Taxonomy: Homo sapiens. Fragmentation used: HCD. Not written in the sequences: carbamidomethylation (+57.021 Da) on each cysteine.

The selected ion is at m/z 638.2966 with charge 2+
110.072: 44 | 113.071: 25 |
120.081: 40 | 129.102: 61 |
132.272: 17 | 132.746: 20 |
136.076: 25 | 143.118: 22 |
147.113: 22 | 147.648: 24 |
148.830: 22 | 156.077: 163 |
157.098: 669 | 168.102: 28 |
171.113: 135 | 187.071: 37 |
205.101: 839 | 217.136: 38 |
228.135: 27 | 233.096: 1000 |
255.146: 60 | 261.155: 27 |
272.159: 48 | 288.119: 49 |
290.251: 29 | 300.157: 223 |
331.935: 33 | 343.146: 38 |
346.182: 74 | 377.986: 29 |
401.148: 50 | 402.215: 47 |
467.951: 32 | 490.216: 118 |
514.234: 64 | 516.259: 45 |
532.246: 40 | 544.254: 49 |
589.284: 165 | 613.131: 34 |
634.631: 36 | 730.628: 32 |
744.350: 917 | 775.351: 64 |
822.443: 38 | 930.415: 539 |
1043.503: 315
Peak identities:
* 110.072 = immonium H
* 120.081 = immonium F
* 143.118 = internal-IG-28
* 156.077 = y(1)
* 171.113 = internal-IG
* 187.071 = internal-GE
* 205.101 = a(2)
* 233.096 = b(2)
* 255.146 = y(2)
* 300.157 = internal-IGE
* 343.146 = internal-PMN
* 346.182 = b(3)
* 402.215 = y(3)
* 490.216 = internal-PMNF
* 514.234 = b(5)-18
* 516.259 = y(4)
* 532.246 = b(5)
* 589.284 = internal-PMNFV
* 744.350 = y(6)
* 930.415 = y(8)
* 1043.503 = y(9)
First choice: TMIGEPMNFVH (99%)
Chemical formula: C56H86N14O16S2
Precursor error: -0.1 ppm
Source protein: CDC42 small effector protein 1 (CDC42SE1, Q9NRR8)
Species: Homo sapiens
Order taken from the database: T1-M2, G4-E5, P6-M7